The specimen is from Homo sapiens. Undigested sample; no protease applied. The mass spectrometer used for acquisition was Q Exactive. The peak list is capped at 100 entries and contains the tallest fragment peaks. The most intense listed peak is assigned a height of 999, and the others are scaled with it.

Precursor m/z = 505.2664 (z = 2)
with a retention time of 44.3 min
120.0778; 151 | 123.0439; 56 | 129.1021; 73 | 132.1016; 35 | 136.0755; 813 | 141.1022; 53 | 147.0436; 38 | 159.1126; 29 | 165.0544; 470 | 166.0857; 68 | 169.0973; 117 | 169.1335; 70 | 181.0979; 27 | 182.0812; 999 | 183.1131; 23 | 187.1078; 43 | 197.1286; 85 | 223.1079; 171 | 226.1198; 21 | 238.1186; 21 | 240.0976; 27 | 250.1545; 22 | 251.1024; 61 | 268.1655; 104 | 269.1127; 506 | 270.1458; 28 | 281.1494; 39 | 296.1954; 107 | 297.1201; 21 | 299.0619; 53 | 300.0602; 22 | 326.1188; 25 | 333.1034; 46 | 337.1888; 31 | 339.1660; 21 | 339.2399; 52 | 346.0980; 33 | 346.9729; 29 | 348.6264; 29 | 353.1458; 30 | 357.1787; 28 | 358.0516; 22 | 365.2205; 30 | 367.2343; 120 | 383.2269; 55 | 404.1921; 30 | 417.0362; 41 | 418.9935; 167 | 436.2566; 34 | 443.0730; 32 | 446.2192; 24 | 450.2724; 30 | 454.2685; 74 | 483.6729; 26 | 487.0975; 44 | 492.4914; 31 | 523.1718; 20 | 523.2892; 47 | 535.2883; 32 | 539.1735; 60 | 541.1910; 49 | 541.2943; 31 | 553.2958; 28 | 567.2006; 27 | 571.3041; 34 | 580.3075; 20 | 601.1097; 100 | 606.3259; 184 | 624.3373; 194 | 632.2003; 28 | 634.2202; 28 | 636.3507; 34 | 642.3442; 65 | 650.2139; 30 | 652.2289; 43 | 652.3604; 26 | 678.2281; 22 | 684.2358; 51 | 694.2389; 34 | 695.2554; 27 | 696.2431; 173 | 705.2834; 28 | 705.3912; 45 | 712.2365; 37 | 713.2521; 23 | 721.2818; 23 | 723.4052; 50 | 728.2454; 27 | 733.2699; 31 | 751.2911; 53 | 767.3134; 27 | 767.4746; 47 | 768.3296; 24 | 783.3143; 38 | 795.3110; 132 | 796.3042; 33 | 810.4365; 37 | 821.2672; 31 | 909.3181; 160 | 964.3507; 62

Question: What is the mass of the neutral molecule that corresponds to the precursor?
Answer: The expression (m/z − 1.00728) × 2 evaluates to 1008.518 Da.

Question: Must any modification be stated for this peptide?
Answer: The answer is no.

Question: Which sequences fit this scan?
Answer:
- APVVSSTVSY: 99%

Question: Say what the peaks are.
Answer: y1 at 182.0812, imm(Y) at 136.0755, y2 at 269.1127, b7-H2O at 624.3373, b4 at 367.2343, b2 at 169.0973, internal PVV at 296.1954, b3 at 268.1655, internal PV at 197.1286, b5 at 454.2685, internal PV-CO at 169.1335, b7 at 642.3442, y2-H2O at 251.1024, internal PVVS at 383.2269, a2 at 141.1022, a4 at 339.2399, b8-H2O at 723.4052, b6-H2O at 523.2892, internal VS at 187.1078, b9-H2O at 810.4365, b5-H2O at 436.2566, b6 at 541.2943, internal VS-CO at 159.1126, b3-H2O at 250.1545

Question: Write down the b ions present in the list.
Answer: b2, b3, b4, b5, b6 and b7.

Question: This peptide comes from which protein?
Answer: Elongin-A (ELOA, Q14241), residues 735 to 744.

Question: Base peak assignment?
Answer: The peak at m/z 182.0812 is assigned to y1, which represents the last residue (Y), charge 1+.